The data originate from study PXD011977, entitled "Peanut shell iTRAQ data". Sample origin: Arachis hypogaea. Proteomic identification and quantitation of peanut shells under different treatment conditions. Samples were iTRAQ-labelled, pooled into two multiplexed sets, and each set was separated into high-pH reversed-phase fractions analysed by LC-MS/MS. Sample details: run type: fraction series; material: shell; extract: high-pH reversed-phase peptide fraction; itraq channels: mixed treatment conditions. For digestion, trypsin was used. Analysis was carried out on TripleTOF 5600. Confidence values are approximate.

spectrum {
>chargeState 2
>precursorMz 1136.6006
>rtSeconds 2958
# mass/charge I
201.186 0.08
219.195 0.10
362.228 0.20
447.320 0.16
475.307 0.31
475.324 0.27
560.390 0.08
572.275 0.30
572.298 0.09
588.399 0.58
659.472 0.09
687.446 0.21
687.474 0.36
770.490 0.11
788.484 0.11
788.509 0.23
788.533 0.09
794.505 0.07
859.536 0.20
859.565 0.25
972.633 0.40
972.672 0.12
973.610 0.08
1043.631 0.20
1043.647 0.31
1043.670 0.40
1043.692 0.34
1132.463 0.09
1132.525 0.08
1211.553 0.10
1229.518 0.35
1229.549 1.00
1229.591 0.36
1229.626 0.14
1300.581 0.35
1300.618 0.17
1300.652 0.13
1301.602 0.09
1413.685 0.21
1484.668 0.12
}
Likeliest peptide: (+304.21)-GLLVTAIAPPGSGFDFYSR 99%
Bond coverage: 10 of 18
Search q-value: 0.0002
Order not shown by the fragments: P10-D15, F16-R19
Ion assignments: 1229.549 [y11]; 588.399 [b3]; 972.633 [b7]; 1043.670 [b8]; 687.474 [b4]; 1300.581 [y12]; 572.275 [y4]; 475.324 [b2]; 859.565 [b6]; 788.509 [b5]; 1413.685 [y13]; 362.228 [b1]; 447.320 [a2]; 770.490 [b5-H2O]; 1211.553 [y11-H2O]; 659.472 [a4]; 1132.525 [y10]